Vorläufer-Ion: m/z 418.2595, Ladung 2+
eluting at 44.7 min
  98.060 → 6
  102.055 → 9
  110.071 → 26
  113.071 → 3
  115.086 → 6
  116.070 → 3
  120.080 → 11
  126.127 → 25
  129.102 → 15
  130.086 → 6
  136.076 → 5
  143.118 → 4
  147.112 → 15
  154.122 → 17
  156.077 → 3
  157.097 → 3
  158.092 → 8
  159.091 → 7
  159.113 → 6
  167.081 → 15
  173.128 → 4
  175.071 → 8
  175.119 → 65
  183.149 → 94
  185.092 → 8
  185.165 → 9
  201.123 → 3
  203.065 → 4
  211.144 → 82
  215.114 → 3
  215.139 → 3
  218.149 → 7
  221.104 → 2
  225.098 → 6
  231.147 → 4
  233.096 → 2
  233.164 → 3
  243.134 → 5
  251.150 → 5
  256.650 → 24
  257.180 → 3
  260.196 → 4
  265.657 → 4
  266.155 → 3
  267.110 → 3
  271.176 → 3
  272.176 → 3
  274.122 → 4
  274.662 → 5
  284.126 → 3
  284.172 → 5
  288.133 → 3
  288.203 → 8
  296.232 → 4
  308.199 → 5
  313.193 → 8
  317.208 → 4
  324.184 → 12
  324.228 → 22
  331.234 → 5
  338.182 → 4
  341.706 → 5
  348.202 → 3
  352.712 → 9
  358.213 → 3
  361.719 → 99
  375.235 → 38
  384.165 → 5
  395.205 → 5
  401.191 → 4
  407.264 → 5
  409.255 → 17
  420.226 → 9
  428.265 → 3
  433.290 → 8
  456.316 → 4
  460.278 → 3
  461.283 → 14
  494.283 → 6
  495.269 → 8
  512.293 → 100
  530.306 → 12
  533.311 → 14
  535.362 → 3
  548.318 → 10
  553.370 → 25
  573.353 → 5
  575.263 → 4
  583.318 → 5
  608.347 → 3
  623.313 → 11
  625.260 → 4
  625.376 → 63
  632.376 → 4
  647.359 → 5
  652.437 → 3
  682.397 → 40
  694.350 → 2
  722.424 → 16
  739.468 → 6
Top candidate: LPIHSLR
Reliability: weak, 50%
Close rivals: IPLHSLR (weak, 50%)
What each peak is, assuming the first:
175.119 y1
288.203 y2
375.235 y3
512.293 y4
256.650 y4++
625.376 y5
313.193 y5++
722.424 y6
361.719 y6++
211.144 b2
324.228 b3
461.283 b4
231.147 b4++
548.318 b5
274.662 b5++
158.092 y1-NH3
271.176 y2-NH3
494.283 y4-H2O
495.269 y4-NH3
608.347 y5-NH3
352.712 y6-H2O++
530.306 b5-H2O
265.657 b5-H2O++
183.149 a2
296.232 a3
433.290 a4
409.255 precursor-H2O++
173.128 int SL-CO
201.123 int SL
225.098 int HS
251.150 int IH
338.182 int IHS
348.202 int PIH
110.071 imm. H

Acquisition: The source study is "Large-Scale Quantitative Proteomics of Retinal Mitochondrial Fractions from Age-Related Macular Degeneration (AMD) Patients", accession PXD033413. organism=Homo sapiens. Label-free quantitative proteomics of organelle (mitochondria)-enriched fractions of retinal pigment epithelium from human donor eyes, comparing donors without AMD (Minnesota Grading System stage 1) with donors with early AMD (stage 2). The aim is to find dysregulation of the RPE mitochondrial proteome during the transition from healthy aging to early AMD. Sample details: material: retinal pigment epithelium, organelle-enriched fraction; clinical group: early AMD (Minnesota Grading System stage 2). The digestion used trypsin. Instrument: Orbitrap Fusion Lumos.